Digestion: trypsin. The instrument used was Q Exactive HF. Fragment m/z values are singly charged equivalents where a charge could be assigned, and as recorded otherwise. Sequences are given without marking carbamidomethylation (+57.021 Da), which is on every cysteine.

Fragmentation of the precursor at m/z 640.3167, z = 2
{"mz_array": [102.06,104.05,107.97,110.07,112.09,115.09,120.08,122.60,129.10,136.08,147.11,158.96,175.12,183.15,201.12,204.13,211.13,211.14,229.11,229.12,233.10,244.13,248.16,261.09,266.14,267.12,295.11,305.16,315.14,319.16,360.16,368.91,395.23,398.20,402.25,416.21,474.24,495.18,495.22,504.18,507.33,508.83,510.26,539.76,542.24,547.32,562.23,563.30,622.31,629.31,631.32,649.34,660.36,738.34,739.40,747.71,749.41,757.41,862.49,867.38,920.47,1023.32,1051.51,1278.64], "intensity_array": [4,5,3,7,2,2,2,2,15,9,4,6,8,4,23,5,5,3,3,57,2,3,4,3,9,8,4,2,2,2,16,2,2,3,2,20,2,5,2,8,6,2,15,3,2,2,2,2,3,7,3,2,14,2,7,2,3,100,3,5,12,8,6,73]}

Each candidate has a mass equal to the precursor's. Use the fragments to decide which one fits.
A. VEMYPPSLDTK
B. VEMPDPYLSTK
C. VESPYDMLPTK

A. The matched b and y ions number 9 for A, 6 for B and 4 for C.

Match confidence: 99%
Fragment assignments: 147.11 is y1; 248.16 is y2; 563.30 is y5; 660.36 is y6; 757.41 is y7; 920.47 is y8; 1051.51 is y9; 229.12 is b2; 360.16 is b3; 129.10 is y1-H2O; 739.40 is y7-H2O; 201.12 is a2; 233.10 is internal-EM-CO; 261.09 is internal-EM; 267.12 is internal-MY-CO; 295.11 is internal-MY; 395.23 is internal-PPSL; 510.26 is internal-PPSLD; 102.06 is E immonium; 104.05 is M immonium; 136.08 is Y immonium